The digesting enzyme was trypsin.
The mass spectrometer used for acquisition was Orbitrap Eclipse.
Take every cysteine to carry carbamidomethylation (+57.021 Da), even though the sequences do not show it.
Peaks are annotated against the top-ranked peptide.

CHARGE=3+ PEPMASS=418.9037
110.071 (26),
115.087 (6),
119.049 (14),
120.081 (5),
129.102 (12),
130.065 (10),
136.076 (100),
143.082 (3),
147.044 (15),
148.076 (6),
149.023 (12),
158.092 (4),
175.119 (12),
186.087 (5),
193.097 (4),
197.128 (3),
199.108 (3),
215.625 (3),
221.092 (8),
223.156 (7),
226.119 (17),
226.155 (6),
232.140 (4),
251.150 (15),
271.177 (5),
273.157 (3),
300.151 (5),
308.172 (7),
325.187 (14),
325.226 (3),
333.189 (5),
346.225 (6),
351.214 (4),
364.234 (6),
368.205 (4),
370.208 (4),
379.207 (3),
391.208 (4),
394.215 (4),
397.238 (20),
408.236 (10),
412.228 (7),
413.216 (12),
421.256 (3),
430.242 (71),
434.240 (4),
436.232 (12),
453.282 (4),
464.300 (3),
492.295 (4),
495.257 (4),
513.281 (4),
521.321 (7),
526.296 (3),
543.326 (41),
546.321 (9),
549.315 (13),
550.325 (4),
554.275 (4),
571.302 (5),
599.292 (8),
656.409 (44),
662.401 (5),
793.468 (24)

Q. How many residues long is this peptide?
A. A total of 12 residues.

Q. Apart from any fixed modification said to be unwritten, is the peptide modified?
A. No, none.

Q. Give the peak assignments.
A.
* 175.119 = y1
* 232.140 = y2
* 333.189 = y3
* 430.242 = y4
* 215.625 = y4^2
* 543.326 = y5
* 656.409 = y6
* 793.468 = y7
* 397.238 = y7^2
* 546.321 = y11^2
* 221.092 = b2
* 599.292 = b6
* 300.151 = b6^2
* 158.092 = y1-NH3
* 412.228 = y4-H2O
* 413.216 = y4-NH3
* 526.296 = y5-NH3
* 193.097 = a2
* 571.302 = a6
* 186.087 = int GAG
* 199.108 = int PT
* 223.156 = int LH-CO
* 251.150 = int LH
* 308.172 = int GLH
* 364.234 = int LHL
* 379.207 = int AGLH
* 421.256 = int GLHL
* 110.071 = imm(H)
* 136.076 = imm(Y)

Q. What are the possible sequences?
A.
1) YGAGLHLIPTGR: firm

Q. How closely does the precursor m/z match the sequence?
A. The mass error is +1.0 ppm, as the calculated m/z is 418.9033.

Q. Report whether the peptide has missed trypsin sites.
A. None present.

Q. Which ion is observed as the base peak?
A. The peak at m/z 136.076 is imm(Y): the immonium ion of tyrosine.